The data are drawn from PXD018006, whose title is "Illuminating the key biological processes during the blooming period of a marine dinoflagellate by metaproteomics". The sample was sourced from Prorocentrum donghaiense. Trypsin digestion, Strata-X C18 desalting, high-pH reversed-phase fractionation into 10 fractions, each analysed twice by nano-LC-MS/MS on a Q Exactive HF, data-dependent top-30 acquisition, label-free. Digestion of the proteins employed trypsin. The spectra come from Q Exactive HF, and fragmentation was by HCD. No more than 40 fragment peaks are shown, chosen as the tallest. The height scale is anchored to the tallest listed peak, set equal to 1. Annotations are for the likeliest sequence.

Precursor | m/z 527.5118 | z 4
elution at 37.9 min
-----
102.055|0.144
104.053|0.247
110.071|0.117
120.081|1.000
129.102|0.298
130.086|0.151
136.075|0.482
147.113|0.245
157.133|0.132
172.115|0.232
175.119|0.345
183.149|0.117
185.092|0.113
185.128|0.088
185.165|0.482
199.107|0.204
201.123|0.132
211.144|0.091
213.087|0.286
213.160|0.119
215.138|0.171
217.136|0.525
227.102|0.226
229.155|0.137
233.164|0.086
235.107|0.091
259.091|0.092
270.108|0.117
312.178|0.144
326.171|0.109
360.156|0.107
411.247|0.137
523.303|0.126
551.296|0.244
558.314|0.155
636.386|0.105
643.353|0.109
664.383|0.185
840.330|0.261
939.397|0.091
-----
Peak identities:
- immonium E, 102.055
- immonium H, 110.071
- immonium F, 120.081
- y_1+, 175.119
- y_2+, 312.178
- y_3+, 411.247
- y_4+, 558.314
ID: KGFGFITPEDGGEDVFVHR - 60%
Measured neutral mass: 2106.018 Da